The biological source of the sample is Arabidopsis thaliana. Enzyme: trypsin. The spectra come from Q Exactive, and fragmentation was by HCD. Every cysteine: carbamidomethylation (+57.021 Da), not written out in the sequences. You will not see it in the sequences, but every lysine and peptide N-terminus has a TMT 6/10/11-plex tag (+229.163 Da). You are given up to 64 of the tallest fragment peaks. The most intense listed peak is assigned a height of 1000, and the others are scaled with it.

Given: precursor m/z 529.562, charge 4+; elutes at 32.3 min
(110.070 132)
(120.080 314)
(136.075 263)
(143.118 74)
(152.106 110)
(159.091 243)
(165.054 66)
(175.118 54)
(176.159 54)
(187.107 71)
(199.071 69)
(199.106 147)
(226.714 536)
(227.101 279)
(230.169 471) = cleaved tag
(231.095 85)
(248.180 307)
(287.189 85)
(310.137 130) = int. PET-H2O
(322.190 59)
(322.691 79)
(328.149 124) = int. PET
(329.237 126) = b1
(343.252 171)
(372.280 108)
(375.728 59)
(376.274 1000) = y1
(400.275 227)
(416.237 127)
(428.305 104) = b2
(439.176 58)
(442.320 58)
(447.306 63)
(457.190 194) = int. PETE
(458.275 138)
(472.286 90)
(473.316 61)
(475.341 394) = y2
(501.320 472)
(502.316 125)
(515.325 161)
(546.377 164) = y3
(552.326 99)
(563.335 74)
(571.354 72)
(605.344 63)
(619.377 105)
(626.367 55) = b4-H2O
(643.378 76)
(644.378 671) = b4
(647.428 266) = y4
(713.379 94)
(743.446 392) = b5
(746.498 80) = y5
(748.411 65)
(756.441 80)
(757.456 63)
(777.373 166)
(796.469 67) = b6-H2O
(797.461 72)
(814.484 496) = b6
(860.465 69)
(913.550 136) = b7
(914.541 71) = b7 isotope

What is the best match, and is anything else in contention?
VVSEVAVPETEVTAVK (0.99)

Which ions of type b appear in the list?
b1, b2, b4, b5, b6 and b7.

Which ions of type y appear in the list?
y1, y2, y3, y4 and y5.

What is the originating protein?
Patellin-2 (PATL2, Q56ZI2), residues 49 to 64; number of other genes with the same peptide: 3.